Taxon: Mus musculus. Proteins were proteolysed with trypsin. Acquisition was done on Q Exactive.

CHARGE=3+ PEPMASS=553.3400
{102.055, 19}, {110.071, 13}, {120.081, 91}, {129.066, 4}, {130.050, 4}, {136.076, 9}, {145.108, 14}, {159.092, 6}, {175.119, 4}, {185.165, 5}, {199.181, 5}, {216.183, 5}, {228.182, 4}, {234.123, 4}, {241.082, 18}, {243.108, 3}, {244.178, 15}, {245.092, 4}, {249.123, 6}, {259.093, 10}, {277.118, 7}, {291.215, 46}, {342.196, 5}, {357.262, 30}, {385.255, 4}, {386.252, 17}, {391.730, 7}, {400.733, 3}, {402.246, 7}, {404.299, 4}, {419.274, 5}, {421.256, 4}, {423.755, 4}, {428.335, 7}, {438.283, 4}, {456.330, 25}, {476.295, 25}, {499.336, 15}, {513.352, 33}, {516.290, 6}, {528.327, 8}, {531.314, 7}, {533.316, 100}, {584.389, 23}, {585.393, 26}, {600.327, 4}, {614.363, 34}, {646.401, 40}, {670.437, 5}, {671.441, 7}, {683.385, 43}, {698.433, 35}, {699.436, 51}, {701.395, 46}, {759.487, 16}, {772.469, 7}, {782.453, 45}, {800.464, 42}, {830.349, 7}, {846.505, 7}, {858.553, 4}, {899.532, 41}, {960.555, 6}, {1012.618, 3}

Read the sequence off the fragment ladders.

The precursor is at m/z 553.3400, its charge is 3+, and its neutral mass is 1656.998 Da.

y series, read from the C-terminus, beginning at water plus a proton (19.018):
y1 291.215: +272.197 = K(+144.10)
y2 419.274: +128.059 = Q
y3 476.295: +57.021 = G
y4 533.316: +57.021 = G
y5 646.401: +113.085 = L/I
y6 759.487: +113.086 = L/I
y7 858.553: +99.066 = V
The whole peptide (MH+) lies 799.45 above the last y ion, matching unidentified residues

b ions, from the N-terminus, starting at a proton (1.007):
b ion 386.252: +385.245 = possibly L/I + Q, after taking off the terminal +144.10 (order not shown)
b ion 499.336: +113.084 = L/I
b ion 614.363: +115.027 = D
b ion 701.395: +87.032 = S
b ion 800.464: +99.069 = V
b ion 899.532: +99.068 = V
b ion 1012.618: +113.086 = L/I

From these steps alone: [385.245]LDSVVLLGGQK[+144.1021]. L is written for L/I.

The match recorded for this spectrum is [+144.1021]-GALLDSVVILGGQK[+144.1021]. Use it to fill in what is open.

The gap of 385.245 is [+144.1021]-GAL, calculated 385.245.
Calculated mass 1657.002 Da; observed 1656.998 Da.

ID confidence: firm
Fragment annotation: 145.108 cleaved tag, 243.108 int. GGQ, 291.215 y1, 386.252 b3, 402.246 y2-17, 419.274 y2, 476.295 y3, 499.336 b4, 516.290 y4-17, 533.316 y4, 614.363 b5, 646.401 y5, 683.385 b6-18, 701.395 b6, 759.487 y6, 772.469 a7, 782.453 b7-18, 800.464 b7, 858.553 y7, 899.532 b8, 1012.618 b9